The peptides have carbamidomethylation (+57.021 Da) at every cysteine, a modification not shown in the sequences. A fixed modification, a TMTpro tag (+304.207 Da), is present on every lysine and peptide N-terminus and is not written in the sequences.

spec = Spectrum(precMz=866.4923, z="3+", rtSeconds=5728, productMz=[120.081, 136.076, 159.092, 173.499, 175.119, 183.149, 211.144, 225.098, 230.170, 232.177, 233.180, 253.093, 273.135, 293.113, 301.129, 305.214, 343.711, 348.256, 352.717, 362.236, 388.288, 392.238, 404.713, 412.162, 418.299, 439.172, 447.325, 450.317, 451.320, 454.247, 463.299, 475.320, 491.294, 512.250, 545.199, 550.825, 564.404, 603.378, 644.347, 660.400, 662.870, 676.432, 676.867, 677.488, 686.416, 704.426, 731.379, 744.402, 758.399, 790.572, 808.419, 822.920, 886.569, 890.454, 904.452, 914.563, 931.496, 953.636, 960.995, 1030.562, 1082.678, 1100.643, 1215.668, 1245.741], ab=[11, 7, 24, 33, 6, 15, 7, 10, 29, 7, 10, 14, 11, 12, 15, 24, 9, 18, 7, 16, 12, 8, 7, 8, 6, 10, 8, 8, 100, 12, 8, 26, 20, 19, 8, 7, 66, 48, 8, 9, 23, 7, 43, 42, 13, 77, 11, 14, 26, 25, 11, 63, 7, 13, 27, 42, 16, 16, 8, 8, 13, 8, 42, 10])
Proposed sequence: GLQTPIWDHYEYLLLK - 99%
Chemical formula: C112[13C]14H191N23[15N]4O31 | Calculated mass: 2596.4550 Da | Precursor mass error: +0.0 ppm | Matched intensity: 73% | Bonds covered: 14 of 15 | Measured neutral mass: 2596.455 Da | Residues whose order the peaks leave open: P5-I6
Peak assignments:
- 136.076: immonium Y
- 159.092: immonium W
- 183.149: int. PI-28
- 211.144: int. PI
- 225.098: int. DH-28
- 253.093: int. DH
- 273.135: int. HY-28
- 293.113: int. YE
- 301.129: int. HY
- 305.214: whole tag
- 362.236: b1
- 439.172: int. WDH
- 447.325: a2
- 451.320: y1
- 475.320: b2
- 512.250: int. PIWD
- 545.199: int. DHYE
- 564.404: y2
- 603.378: b3
- 676.432: a4
- 676.867: b9(2+)
- 677.488: y3
- 686.416: b4-18
- 704.426: b4
- 758.399: b10(2+)
- 790.572: y4
- 822.920: b11(2+)
- 886.569: a6
- 904.452: b12(2+)
- 914.563: b6
- 953.636: y5
- 960.995: b13(2+)
- 1082.678: y6
- 1100.643: b7
- 1215.668: b8
- 1245.741: y7

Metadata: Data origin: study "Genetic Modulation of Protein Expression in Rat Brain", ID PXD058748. Species: Rattus norvegicus. Sample details: material: whole brain. The sample was digested using trypsin. The instrument was Orbitrap Fusion, and the fragmentation method was HCD.